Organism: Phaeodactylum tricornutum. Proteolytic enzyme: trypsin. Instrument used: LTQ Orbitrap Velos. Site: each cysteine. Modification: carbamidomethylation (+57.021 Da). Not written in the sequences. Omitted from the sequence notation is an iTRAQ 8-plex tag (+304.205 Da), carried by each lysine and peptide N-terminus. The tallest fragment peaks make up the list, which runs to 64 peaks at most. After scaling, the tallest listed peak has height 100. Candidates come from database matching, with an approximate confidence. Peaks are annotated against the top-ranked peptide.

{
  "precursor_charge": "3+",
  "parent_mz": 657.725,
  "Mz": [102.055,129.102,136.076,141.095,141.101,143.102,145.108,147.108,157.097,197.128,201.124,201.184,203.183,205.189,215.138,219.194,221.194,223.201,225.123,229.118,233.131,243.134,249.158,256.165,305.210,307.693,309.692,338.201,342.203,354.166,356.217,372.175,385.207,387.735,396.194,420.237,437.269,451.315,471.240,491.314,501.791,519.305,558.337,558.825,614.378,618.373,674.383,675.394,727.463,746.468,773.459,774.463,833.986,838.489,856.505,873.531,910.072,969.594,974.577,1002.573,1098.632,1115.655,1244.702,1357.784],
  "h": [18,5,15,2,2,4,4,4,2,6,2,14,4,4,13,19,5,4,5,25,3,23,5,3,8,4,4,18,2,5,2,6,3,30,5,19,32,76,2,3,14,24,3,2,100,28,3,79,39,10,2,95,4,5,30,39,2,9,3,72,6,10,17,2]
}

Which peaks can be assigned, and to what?
451.32 = y1, 614.38 = y2, 307.69 = y2++, 727.46 = y3, 856.51 = y4, 969.59 = y5, 1098.63 = y6, 420.24 = b1, 519.31 = b2, 618.37 = b3, 675.39 = b4, 774.46 = b5, 873.53 = b6, 1002.57 = b7, 1115.66 = b8, 1244.70 = b9, 1357.78 = b10, 838.49 = y4-H2O, 491.31 = a2, 746.47 = a5, 974.58 = a7, 129.10 = int VG-CO, 157.10 = int VG, 201.12 = int VE-CO, 215.14 = int EL-CO, 225.12 = int EL-H2O, 229.12 = int VE, 243.13 = int EL, 256.17 = int VVG, 342.20 = int VEL, 354.17 = int ELE-H2O, 356.22 = int LEL, 372.18 = int ELE, 385.21 = int GVVE, 471.24 = int VELE, 102.06 = immonium E, 136.08 = immonium Y, 305.21 = intact tag

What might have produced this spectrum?
DVVGVVELELYK
ID confidence: very strong, 99%